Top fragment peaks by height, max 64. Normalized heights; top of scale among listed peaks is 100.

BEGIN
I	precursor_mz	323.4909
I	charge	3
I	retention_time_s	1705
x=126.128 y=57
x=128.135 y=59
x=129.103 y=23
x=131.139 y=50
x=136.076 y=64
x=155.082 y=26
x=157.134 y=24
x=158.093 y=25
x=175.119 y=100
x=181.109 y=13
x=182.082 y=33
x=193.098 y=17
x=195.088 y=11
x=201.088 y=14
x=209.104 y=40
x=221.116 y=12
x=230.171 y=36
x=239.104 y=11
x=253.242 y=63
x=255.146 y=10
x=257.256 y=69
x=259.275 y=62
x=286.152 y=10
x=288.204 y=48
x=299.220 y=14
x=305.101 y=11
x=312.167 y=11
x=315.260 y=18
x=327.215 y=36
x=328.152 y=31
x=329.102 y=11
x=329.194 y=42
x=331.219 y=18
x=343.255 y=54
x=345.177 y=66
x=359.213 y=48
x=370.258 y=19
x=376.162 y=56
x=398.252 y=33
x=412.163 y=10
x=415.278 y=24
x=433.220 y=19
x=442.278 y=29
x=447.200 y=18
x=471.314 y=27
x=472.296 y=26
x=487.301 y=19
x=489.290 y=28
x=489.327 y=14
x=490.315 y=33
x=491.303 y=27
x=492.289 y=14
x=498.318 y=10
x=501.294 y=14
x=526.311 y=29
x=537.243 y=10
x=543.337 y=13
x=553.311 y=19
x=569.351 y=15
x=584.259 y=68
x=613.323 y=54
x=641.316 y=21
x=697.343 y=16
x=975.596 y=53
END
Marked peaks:
182.08  y1+
239.10  y2+
376.16  y3+
447.20  y4+
584.26  y5+
697.34  y6+
201.09  b2+
136.08  immonium Y
Sequence: AEALHAHGY, probability 90%
Chemical formula: C43H61N13O13
Calculated monoisotopic mass: 967.4512 Da
Matched intensity: 14%
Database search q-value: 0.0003
Protein: Zinc finger SWIM domain-containing protein 8 (ZSWIM8, A7E2V4)
Protein positions: 777-785
Taxon: Homo sapiens
Measured neutral mass: 967.451 Da

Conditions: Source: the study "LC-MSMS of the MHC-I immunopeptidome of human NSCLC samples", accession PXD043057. Biological source: Homo sapiens. Experimental condition: material: lung tumor tissue; clinical group: non-small cell lung carcinoma; extract: MHC class I immunoprecipitation (W6/32), eluted peptides. Protease digestion: not performed. The data come from orbitrap.